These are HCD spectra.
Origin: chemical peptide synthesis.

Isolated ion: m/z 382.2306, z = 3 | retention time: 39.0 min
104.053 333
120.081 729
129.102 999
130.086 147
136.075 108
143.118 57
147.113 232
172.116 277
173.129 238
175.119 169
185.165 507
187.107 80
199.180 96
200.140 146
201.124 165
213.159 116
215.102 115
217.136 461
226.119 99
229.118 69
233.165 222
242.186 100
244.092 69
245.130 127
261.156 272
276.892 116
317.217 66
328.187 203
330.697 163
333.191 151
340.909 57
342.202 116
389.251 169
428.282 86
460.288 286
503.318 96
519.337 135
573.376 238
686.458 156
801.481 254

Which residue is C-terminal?
The residue is lysine (K).

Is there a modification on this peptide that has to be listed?
Nope.

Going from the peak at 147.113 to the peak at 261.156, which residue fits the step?
Here the gap is 114.043, a match for asparagine (N) with its residue mass of 114.043.

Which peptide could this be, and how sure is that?
MLVDLLAKNK - confident

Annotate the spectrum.
- 104.05: M immonium
- 129.10: y(1)-H2O
- 130.09: y(1)-NH3
- 147.11: y(1)
- 217.14: a(2)
- 245.13: b(2)
- 261.16: y(2)
- 328.19: int. LVD
- 342.20: int. DLL
- 389.25: y(3)
- 460.29: y(4)
- 573.38: y(5)
- 686.46: y(6)
- 801.48: y(7)

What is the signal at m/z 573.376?
The signal at m/z 573.376 corresponds to y(5), namely the last 5 residues (LAKNK), charge 1+.

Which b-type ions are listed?
b2.

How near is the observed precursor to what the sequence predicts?
Taking 382.2301 as the calculated m/z, the error equals +1.2 ppm.